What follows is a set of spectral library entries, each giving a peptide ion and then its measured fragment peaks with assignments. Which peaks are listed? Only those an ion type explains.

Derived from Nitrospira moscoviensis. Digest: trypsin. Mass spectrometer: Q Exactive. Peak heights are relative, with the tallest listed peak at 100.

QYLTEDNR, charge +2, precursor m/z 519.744
74.06|5% T immonium
84.04|16% E-H2O immonium
86.10|100% L/I immonium
101.07|19% a1
102.05|3% E immonium
112.09|8% R-NH3 immonium
136.07|17% Y immonium
158.09|5% y1-NH3
175.12|17% y1
264.13|22% a2
272.13|12% y2-NH3
274.12|35% b2-H2O
275.10|3% b2-NH3
289.16|87% y2
292.13|4% b2
387.20|4% b3-H2O
404.19|15% y3
510.74|14% prec-H2O(2+)
516.20|3% y4-NH3
533.23|19% y4
616.26|3% y5-H2O
634.28|49% y5
730.32|3% y6-NH3
747.36|41% y6
910.41|5% y7
Est. probability: 0.99

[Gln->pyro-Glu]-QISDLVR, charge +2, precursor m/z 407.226
60.04|26% S immonium
72.08|48% V immonium
84.04|30% a1
86.10|100% L/I immonium
101.07|13% Q immonium
175.07|10% int SD-CO
175.12|55% y1
197.13|54% a2
203.06|13% int SD
225.12|10% b2
274.19|26% y2
387.27|32% y3
502.29|11% y4
589.33|17% y5
Est. probability: 0.99

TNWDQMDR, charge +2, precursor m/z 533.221
74.06|58% a1
84.04|26% Q-NH3 immonium
87.06|16% N immonium
101.07|24% Q immonium
112.09|22% R-NH3 immonium
158.09|20% y1-NH3
159.09|52% W immonium
175.12|100% y1
216.10|63% b2
421.18|22% y3
549.24|42% y4
664.26|48% y5
850.34|23% y6
Est. probability: 0.99

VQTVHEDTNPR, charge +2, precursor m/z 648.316
110.07|39% H immonium
175.12|63% y1
212.10|23% int NP
228.13|92% b2
311.17|53% b3-H2O
329.18|26% b3
434.70|78% y7(2+)
487.26|63% y4
731.33|49% y6
868.38|100% y7
967.46|31% y8
1068.49|49% y9
Est. probability: 0.99

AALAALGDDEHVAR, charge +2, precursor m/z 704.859
143.08|28% b2
175.12|43% y1
185.13|27% int AL
256.16|100% b3
327.20|62% b4
370.24|27% a5
398.24|34% b5
482.28|35% y4
611.33|60% y5
726.35|36% y6
898.40|87% y8
1011.47|52% y9
1082.50|47% y10
1153.54|33% y11
Est. probability: 0.99